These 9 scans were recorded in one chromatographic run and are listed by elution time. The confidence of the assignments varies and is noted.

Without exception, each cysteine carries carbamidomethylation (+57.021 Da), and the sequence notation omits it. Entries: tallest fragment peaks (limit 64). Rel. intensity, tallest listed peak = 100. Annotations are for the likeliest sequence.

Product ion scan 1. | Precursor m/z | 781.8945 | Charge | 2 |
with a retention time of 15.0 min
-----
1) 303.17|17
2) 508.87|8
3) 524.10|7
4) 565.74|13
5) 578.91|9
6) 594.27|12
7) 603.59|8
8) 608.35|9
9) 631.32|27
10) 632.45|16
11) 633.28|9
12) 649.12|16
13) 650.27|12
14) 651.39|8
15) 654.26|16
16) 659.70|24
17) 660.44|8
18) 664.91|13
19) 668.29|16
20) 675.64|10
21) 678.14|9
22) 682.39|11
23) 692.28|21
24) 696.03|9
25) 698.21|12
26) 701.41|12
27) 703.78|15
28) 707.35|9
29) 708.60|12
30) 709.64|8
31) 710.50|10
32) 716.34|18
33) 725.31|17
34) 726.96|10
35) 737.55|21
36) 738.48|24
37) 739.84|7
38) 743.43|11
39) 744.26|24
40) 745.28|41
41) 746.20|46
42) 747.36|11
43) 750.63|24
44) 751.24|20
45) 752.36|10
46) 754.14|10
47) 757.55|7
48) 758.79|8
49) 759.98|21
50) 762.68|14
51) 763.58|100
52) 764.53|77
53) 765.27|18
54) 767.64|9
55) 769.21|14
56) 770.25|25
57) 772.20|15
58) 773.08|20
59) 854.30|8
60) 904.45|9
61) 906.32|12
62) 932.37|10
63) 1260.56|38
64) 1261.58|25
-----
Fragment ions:
303.17  y2
631.32  y5
746.20  y6
906.32  y7
716.34  y12(2+)
932.37  b8
1260.56  b11
773.08  parent-H2O(2+)
747.36  y6+i
1261.58  b11+i
First choice: MILGNKCDVNDKR
Certainty: high
Modifications: only the fixed ones
Calculated mass: 1561.7705 Da
Error: +2.5 ppm
Explained intensity: 20%
Protein's organism: Mus musculus
Residues the ladder does not order: I2-K6, V9-D11, K12-R13

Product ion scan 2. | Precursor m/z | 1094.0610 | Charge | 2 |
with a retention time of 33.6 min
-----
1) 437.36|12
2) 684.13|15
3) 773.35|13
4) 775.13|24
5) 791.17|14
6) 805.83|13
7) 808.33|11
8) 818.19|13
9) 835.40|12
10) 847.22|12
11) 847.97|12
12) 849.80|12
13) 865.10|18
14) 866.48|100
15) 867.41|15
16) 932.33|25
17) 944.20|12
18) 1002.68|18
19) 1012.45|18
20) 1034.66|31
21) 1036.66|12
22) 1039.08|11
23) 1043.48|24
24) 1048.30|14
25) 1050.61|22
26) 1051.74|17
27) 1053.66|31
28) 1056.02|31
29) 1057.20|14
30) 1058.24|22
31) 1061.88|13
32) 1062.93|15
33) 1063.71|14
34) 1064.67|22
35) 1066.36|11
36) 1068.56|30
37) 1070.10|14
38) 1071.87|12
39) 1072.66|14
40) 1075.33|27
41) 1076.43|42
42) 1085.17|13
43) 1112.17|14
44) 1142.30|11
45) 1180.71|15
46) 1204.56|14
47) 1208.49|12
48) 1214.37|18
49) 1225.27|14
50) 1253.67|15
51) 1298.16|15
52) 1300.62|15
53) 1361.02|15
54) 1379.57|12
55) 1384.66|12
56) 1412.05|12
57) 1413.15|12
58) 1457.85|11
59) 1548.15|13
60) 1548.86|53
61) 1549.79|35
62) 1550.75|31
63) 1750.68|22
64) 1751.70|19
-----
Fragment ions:
437.36  y3
1066.36  y8
1379.57  y11
808.33  b8
1750.68  b16
1204.56  b12-H2O
1085.17  parent-H2O(2+)
1751.70  b16+i
First choice: LAQGHTTVAELTQREDVYR
Certainty: low

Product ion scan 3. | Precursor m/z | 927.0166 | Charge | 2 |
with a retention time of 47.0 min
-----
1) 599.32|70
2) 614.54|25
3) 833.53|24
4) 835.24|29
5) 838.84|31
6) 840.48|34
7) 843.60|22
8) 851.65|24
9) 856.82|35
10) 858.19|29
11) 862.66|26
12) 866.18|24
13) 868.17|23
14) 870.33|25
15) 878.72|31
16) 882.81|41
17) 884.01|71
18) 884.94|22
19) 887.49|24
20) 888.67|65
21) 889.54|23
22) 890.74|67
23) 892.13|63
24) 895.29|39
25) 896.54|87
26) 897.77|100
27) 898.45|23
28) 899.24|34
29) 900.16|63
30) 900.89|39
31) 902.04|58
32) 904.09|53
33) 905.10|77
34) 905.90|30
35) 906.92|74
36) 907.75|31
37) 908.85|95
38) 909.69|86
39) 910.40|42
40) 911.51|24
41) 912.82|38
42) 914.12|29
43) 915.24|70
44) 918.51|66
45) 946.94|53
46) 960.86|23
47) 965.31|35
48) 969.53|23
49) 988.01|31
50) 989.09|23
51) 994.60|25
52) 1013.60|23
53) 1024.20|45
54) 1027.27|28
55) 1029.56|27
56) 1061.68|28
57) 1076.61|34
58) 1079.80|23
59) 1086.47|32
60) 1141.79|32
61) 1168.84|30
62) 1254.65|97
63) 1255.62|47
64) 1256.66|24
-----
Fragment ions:
1141.79  y10
1254.65  y11
599.32  b5
1255.62  y11+i
First choice: LTRLDLSENQIQGIPR
Certainty: low

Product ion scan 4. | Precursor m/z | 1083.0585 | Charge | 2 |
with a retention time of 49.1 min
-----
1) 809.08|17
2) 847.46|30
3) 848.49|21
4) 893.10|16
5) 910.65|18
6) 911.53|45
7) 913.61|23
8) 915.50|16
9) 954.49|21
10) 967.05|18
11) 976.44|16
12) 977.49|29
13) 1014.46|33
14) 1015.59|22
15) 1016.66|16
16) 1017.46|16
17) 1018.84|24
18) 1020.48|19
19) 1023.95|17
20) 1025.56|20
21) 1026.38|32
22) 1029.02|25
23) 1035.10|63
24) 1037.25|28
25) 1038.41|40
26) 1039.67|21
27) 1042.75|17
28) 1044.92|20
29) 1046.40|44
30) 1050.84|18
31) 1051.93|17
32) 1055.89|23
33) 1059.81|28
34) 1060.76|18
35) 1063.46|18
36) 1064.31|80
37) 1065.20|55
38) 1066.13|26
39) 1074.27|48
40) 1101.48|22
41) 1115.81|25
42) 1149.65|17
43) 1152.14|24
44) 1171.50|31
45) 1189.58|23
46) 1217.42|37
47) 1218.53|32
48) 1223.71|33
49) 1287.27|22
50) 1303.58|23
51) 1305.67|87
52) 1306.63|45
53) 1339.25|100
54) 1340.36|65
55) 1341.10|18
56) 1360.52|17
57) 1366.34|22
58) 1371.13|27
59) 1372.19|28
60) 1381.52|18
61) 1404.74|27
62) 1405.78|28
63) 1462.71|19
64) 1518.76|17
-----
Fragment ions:
847.46  y9
976.44  y10
1305.67  y13
1404.74  y14
954.49  y19(2+)
1189.58  b11
1074.27  parent-H2O(2+)
848.49  y9+i
1306.63  y13+i
1405.78  y14+i
First choice: EKGADFLVTEVENGGSLGSKK
Certainty: fairly high
Modifications: none
Calculated mass: 2164.1012 Da
Error: +0.6 ppm
Explained intensity: 19%
Protein's organism: Mus musculus
Residues the ladder does not order: E1-K2, G3-L7, T9-V11, N13-K21

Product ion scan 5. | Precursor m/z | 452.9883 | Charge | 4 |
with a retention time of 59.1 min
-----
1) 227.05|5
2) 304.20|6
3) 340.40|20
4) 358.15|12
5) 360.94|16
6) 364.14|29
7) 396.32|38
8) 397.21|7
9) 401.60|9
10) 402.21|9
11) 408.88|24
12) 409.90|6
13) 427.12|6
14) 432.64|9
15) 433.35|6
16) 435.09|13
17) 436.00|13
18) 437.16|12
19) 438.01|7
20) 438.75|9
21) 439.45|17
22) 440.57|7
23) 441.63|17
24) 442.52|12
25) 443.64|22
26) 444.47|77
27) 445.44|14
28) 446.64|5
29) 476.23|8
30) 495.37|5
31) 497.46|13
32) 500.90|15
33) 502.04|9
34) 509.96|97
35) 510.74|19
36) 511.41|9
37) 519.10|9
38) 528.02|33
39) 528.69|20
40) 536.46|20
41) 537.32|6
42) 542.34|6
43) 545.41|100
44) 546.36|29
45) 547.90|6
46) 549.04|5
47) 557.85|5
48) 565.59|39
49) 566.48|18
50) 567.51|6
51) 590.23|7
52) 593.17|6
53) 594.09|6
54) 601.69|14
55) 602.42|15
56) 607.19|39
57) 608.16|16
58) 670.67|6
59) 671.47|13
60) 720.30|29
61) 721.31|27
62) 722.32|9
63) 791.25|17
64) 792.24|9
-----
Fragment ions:
408.88  y7(2+)
509.96  y9(2+)
545.41  y10(2+)
607.19  b5
720.30  b6
791.25  b7
396.32  b7(2+)
497.46  b9(2+)
547.90  b10(2+)
590.23  b5-NH3
444.47  y8(2+) or y3
608.16  b5+i
792.24  b7+i
First choice: FSNEEIAMATVTALRR
Certainty: fairly high
Modifications: none
Calculated mass: 1807.9251 Da
Error: -0.5 ppm
Explained intensity: 42%
Residues the ladder does not order: F1-E5, M8-A9, V11-R16

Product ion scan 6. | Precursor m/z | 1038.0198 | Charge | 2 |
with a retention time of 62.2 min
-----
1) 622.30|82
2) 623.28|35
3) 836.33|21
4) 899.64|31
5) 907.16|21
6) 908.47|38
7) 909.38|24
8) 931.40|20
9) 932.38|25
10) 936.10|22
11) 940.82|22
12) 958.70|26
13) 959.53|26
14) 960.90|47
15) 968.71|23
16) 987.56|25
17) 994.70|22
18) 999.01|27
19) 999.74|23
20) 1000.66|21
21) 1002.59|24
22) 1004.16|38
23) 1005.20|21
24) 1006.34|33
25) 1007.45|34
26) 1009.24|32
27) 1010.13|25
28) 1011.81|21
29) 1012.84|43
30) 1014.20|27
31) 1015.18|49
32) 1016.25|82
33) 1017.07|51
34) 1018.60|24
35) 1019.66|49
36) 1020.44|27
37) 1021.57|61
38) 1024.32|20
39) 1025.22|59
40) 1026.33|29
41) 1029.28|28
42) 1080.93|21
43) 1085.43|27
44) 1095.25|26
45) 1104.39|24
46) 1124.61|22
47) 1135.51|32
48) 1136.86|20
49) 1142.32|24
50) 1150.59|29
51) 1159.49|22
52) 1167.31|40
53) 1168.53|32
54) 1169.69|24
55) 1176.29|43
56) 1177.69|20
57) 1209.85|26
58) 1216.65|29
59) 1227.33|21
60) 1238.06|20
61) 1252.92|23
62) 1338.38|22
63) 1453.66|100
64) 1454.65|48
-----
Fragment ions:
622.30  y6
836.33  y8
1006.34  y10
987.56  y18(2+)
1453.66  b13
1029.28  parent-H2O(2+)
623.28  y6+i
1454.65  b13+i
First choice: TNRFTSSFQGIVDAYGVGR
Certainty: fairly high
Modifications: none
Calculated mass: 2074.0232 Da
Error: +0.9 ppm
Explained intensity: 18%
Protein's organism: Mus musculus
Residues the ladder does not order: N2-Q9, G10-I11, V12-D13, A14-R19

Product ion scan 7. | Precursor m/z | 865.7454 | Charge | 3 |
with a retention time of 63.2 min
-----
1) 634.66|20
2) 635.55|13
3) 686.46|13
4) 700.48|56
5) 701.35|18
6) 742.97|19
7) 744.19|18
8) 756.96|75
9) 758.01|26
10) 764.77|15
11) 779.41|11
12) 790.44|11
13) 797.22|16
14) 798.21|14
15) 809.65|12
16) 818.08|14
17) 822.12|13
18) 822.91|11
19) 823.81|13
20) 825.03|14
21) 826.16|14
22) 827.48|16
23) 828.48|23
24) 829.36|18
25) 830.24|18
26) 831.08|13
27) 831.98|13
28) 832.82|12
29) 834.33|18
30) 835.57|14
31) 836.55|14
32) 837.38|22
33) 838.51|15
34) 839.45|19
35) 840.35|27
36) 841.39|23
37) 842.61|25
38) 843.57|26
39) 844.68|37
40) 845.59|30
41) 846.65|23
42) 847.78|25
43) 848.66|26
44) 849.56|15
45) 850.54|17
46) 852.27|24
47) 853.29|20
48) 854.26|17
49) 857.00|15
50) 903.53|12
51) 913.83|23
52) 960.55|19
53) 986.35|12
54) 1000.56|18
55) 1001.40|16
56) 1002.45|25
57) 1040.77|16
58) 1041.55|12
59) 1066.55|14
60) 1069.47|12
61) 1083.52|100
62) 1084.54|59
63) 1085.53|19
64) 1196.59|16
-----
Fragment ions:
986.35  y8
1083.52  y9
1196.59  y10
903.53  y15(2+)
790.44  b8
1002.45  b10
700.48  b13(2+)
756.96  b14(2+)
1084.54  y9+i
First choice: GMDMGAKVPDEHMIPIENLMNPR
Certainty: fairly high
Modifications: none
Calculated mass: 2594.2114 Da
Error: +1.2 ppm
Explained intensity: 27%
Protein's organism: Mus musculus
Residues the ladder does not order: G1-V8, P9-D10, E11-M13, I16-R23

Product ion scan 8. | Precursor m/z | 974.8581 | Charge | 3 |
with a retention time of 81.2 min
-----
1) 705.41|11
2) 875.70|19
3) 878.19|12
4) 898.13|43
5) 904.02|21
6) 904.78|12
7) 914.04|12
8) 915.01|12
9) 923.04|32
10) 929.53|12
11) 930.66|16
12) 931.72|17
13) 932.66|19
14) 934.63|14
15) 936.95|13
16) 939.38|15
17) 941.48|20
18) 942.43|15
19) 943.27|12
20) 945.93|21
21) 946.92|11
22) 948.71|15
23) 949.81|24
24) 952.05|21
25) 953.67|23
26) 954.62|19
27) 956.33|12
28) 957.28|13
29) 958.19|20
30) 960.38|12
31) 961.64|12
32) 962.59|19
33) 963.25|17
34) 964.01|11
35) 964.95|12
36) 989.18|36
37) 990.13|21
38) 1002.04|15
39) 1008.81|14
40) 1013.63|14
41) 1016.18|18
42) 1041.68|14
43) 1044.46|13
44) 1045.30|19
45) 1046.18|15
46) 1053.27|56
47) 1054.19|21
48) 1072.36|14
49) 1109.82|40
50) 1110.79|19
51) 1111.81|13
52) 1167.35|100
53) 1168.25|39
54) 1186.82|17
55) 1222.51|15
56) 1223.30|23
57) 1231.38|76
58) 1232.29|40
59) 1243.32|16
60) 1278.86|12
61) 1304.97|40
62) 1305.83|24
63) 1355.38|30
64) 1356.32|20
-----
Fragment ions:
875.70  y15(2+)
989.18  y17(2+)
1053.27  y18(2+)
1109.82  y19(2+)
1167.35  y20(2+)
1231.38  y21(2+)
1304.97  y22(2+)
1355.38  y23(2+)
705.41  b6 or y12(2+)
First choice: VNTFQDLQNLNLLSLYDNKLQTISK
Certainty: fairly high
Modifications: none
Calculated mass: 2921.5498 Da
Error: +0.9 ppm
Explained intensity: 30%
Protein's organism: Mus musculus
Residues the ladder does not order: V1-N2, N9-L10, N11-K25

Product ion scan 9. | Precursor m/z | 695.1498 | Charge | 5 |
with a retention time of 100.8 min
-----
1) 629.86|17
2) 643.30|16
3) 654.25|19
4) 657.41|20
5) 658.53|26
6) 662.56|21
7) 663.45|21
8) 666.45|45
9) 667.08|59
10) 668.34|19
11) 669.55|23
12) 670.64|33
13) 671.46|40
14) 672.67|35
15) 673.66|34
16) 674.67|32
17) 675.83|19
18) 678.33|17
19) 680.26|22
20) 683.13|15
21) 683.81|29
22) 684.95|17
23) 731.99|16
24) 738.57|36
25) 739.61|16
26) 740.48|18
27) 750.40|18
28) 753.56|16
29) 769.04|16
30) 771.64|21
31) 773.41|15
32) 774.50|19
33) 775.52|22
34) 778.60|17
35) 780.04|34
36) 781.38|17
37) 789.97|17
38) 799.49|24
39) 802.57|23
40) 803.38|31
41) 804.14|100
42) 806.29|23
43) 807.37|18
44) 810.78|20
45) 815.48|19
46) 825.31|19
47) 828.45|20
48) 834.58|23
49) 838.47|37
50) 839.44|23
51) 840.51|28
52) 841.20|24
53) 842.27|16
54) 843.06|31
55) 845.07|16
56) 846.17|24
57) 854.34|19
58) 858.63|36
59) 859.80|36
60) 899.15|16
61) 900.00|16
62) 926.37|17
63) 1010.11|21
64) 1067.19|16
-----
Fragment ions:
825.31  y8
926.37  y9
899.15  y17(2+)
838.47  b16(2+)
1010.11  b19(2+)
738.57  y7 or b14(2+)
First choice: DVESDSAKQFLLAAEAIDDIPFGITSNSGVFSK
Certainty: fairly high
Modifications: none
Calculated mass: 3470.7093 Da
Error: +1.0 ppm
Explained intensity: 9%
Protein's organism: Mus musculus
Residues the ladder does not order: D1-A16, I17-D19, I20-I24, S26-K33

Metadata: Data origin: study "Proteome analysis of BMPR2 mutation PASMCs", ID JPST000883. Sample from Mus musculus. Sample details: material: pulmonary artery smooth muscle cells; treatment: hypoxia. Digestion enzyme: trypsin. The instrument was Orbitrap Fusion ETD. Fragment m/z values are accurate only to about 0.5.